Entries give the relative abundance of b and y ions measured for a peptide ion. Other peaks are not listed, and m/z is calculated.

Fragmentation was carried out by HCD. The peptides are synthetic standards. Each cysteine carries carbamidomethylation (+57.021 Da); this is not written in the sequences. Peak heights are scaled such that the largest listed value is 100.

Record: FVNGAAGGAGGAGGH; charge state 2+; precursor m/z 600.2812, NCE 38
(953.418, 6)(y13) (839.375, 7)(y12) (782.354, 5)(y11) (711.317, 30)(y10) (640.280, 33)(y9)
(583.258, 15)(y8) (526.237, 9)(y7) (455.200, 26)(y6) (418.208, 5)(b4) (398.178, 14)(y5)
(341.157, 15)(y4) (270.120, 32)(y3) (247.144, 17)(b2) (213.098, 27)(y2) (156.077, 100)(y1)

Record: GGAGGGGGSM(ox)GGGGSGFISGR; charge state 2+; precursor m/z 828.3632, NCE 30
(1413.618, 12)(y17) (1356.596, 11)(y16) (1299.575, 13)(y15) (1242.553, 13)(y14) (1224.470, 6)(b17)
(1185.532, 14)(y13) (1098.500, 21)(y12) (951.464, 96)(y11) (894.443, 31)(y10) (837.421, 36)(y9)
(780.400, 26)(y8) (771.342, 6)(y19++) (723.378, 22)(y7) (707.312, 7)(y17++) (678.802, 16)(y16++)
(650.291, 5)(y15++) (636.346, 26)(y6) (621.780, 5)(y14++) (579.325, 9)(y5) (558.227, 5)(b9)
(471.195, 5)(b8) (432.257, 39)(y4) (414.173, 7)(b7) (357.152, 9)(b6) (319.172, 100)(y3)
(300.130, 8)(b5) (243.109, 10)(b4) (232.140, 34)(y2) (186.087, 6)(b3) (175.119, 21)(y1)

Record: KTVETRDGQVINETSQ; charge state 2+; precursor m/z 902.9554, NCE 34
(1676.809, 20)(y15) (1575.761, 21)(y14) (1571.802, 11)(b14) (1476.693, 19)(y13) (1470.755, 42)(b13)
(1347.650, 24)(y12) (1341.712, 42)(b12) (1246.602, 6)(y11) (1227.669, 80)(b11) (1114.585, 72)(b10)
(1015.517, 45)(b9) (887.458, 14)(b8) (830.437, 33)(b7) (829.921, 10)(b15++) (790.394, 3)(y7)
(786.405, 22)(b14++) (735.881, 38)(b13++) (715.410, 12)(b6) (691.326, 5)(y6) (671.360, 44)(b12++)
(614.338, 27)(b11++) (578.242, 12)(y5) (559.309, 2)(b5) (557.796, 66)(b10++) (508.262, 46)(b9++)
(464.199, 8)(y4) (458.261, 3)(b4) (335.156, 32)(y3) (329.218, 5)(b3) (234.108, 100)(y2)
(230.150, 12)(b2) (147.076, 93)(y1)